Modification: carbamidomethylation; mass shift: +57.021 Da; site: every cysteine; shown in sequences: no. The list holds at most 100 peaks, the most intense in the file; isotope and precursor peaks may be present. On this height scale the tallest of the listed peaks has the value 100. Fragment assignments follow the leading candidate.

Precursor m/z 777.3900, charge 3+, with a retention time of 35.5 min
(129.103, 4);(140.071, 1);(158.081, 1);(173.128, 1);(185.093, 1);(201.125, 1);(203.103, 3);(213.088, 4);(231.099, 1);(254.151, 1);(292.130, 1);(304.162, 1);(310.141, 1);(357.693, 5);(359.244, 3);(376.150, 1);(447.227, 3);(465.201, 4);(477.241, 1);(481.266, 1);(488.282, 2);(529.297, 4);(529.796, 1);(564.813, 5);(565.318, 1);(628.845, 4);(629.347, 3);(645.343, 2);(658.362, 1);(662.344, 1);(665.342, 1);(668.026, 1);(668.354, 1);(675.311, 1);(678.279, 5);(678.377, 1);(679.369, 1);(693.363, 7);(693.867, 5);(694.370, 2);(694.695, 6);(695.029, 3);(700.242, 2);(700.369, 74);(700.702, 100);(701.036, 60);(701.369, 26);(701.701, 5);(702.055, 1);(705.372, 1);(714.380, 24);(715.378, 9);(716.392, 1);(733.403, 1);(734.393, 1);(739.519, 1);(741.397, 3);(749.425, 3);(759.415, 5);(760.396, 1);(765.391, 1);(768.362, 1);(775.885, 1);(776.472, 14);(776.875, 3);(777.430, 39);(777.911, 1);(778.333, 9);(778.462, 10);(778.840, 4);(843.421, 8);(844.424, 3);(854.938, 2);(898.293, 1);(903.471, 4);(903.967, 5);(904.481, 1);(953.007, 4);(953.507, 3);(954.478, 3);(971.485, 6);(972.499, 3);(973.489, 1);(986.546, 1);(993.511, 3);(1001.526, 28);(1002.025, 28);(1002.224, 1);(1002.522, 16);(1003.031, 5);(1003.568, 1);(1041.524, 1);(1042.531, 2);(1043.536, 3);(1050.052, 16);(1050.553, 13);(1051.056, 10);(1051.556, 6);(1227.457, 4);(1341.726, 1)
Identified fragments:
* 359.244 = y3 +LAR
* 488.282 = y4 +E
* 714.380 = y6 +PE
* 357.693 = y6++
* 843.421 = y7 +E
* 971.485 = y8 +Q
* 1042.531 = y9 +A
* 903.471 = y17++
* 953.007 = y18++ +V
* 1001.526 = y19++ +P
* 1050.052 = y20++ +P
* 700.369 = y20+++
* 231.099 = b2 +ET
* 477.241 = y8-H2O++
* 1041.524 = y20-NH3++
* 213.088 = b2-H2O
* 310.141 = b3-H2O
* 986.546 = b10-H2O
* 203.103 = a2
* 700.702 = y20+++ isotope
* 701.036 = y20+++ 2nd isotope
* 701.369 = y20+++ 3rd isotope
* 715.378 = y6 isotope
* 844.424 = y7 isotope
* 903.967 = y17++ isotope
* 953.507 = y18++ isotope
* 1002.025 = y19++ isotope
* 1002.522 = y19++ 2nd isotope
* 1003.031 = y19++ 3rd isotope
* 1043.536 = y9 isotope
* 1050.553 = y20++ isotope
* 1051.056 = y20++ 2nd isotope
* 1051.556 = y20++ 3rd isotope
Candidate peptides:
1. ETPPVVRPAGPGEAQEPEELAR at M+1 | 0.90
Theoretical neutral mass: 2328.1710 Da
From protein: Cadherin EGF LAG seven-pass G-type receptor 2 (CELSR2, Q9HCU4)
Residues: 2211-2232
Organism: Homo sapiens

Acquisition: The biological source of the sample is Homo sapiens. The sample was digested using trypsin. Dissociation method: HCD.